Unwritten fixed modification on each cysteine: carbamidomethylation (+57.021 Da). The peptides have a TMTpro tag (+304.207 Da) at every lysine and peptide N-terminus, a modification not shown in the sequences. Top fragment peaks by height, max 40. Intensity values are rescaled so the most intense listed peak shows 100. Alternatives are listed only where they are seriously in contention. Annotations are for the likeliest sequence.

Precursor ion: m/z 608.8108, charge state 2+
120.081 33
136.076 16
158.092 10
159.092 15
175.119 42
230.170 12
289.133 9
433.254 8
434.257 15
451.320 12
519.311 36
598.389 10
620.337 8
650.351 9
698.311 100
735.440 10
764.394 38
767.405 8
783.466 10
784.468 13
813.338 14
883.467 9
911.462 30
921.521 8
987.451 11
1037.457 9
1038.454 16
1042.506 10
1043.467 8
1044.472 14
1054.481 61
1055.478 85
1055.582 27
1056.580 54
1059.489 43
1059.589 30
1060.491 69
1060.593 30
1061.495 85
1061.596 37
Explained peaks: y5 at 698.311, y1 at 175.119, b4 at 764.394, b2 at 519.311, imm F at 120.081, b5 at 911.462, y6 at 813.338, y1-17 at 158.092, b6 at 1042.506, b3 at 650.351, y2-17 at 289.133, a5 at 883.467
Possible peptides: {"VDMNFMR": "99%"}
Molecular formula: C46[13C]7H86N12[15N]2O14S2; Bond coverage: 6 of 6; Taxon: Mus musculus; Neutral mass: 1215.607 Da

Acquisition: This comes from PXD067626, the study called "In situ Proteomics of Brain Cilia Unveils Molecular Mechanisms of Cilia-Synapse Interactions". Sample organism: Mus musculus. Sample conditions: extract: streptavidin-enriched biotinylated proteins; fraction: fraction 8. Digestion of the proteins employed trypsin. The fragments were produced by HCD.